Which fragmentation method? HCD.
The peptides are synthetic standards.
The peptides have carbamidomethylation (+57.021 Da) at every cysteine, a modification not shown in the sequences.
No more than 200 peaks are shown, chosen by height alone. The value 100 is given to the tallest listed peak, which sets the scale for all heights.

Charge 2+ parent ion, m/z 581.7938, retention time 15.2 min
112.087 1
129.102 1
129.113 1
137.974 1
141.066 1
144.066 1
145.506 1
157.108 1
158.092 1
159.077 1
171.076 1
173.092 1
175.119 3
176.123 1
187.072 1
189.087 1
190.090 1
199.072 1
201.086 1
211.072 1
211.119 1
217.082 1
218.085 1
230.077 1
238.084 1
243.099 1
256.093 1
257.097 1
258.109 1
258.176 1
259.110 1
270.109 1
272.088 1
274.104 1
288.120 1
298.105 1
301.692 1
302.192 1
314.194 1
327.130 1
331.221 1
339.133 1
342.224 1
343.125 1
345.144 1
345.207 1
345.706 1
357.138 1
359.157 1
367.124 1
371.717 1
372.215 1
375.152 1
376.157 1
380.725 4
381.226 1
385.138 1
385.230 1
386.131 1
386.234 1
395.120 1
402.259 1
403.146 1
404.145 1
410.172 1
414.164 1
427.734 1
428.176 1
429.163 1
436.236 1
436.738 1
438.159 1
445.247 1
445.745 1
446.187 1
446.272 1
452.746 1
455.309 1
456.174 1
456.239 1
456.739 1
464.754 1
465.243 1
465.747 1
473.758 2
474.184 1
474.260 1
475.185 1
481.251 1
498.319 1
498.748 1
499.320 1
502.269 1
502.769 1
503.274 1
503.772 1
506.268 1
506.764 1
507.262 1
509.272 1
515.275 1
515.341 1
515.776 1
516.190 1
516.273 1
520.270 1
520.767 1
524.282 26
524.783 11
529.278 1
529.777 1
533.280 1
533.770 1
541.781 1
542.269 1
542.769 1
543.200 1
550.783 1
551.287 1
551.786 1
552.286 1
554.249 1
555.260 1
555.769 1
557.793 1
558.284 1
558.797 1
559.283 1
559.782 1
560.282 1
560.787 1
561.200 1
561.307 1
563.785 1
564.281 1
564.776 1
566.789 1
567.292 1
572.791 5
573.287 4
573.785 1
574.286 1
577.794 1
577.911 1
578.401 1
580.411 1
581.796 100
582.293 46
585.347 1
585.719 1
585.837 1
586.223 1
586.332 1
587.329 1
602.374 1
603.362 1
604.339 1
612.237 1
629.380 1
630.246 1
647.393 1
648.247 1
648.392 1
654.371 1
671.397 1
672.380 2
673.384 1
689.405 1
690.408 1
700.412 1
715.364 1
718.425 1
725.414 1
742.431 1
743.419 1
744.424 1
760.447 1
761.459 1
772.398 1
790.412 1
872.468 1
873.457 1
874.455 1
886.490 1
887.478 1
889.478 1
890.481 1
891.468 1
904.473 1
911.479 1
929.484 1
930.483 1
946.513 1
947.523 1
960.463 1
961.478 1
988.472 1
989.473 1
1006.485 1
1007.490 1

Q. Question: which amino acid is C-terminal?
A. R (arginine).

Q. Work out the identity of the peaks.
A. 175.12 y1, 331.22 y2, 402.26 y3, 515.34 y4, 602.37 y5, 301.69 y5^2+, 689.41 y6, 345.21 y6^2+, 760.45 y7, 380.73 y7^2+, 889.48 y8, 445.25 y8^2+, 946.51 y9, 473.76 y9^2+, 524.28 y10^2+, 217.08 b2, 274.10 b3, 403.15 b4, 474.18 b5, 648.25 b7, 988.47 b10, 157.11 y1-18, 158.09 y1-17, 314.19 y2-17, 385.23 y3-17, 498.32 y4-17, 585.35 y5-17, 671.40 y6-18, 672.38 y6-17, 742.43 y7-18, 743.42 y7-17, 371.72 y7-18^2+, 872.47 y8-17, 929.48 y9-17, 464.75 y9-18^2+, 465.24 y9-17^2+, 515.28 y10-18^2+, 199.07 b2-18, 256.09 b3-18, 385.14 b4-18, 456.17 b5-18, 189.09 a2, 375.15 a4, 446.19 a5, 572.79 parent-18^2+, 581.80 parent^2+, 141.07 internal TG-18, 159.08 internal TG, 173.09 internal EA-28, 187.07 internal GE, 201.09 internal EA, 258.11 internal GEA, 270.11 internal TGE-18, 288.12 internal TGE, 345.14 internal GEAS, 359.16 internal TGEA, 112.09 imm(R-17), 129.11 imm(R), 176.12 y1 iso1, 190.09 a2 iso1, 218.09 b2 iso1, 257.10 b3-18 iso1, 259.11 internal GEA iso1, 302.19 y5^2+ iso1, 345.71 y6^2+ iso1, 372.22 y7-18^2+ iso1, 376.16 a4 iso1, 381.23 y7^2+ iso1, 386.23 y3-17 iso1, 445.75 y8^2+ iso1, 465.75 y9-17^2+ iso1, 474.26 y9^2+ iso1, 475.19 b5 iso1, 499.32 y4-17 iso1, 515.78 y10-18^2+ iso1, 516.27 y10-18^2+ iso2, 524.78 y10^2+ iso1, 582.29 parent^2+ iso1, 673.38 y6-17 iso1, 690.41 y6 iso1, 744.42 y7-17 iso1, 890.48 y8 iso1, 930.48 y9-17 iso1, 947.52 y9 iso1, 989.47 b10 iso1

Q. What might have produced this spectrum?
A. DTGEASSIARR, secure, 99%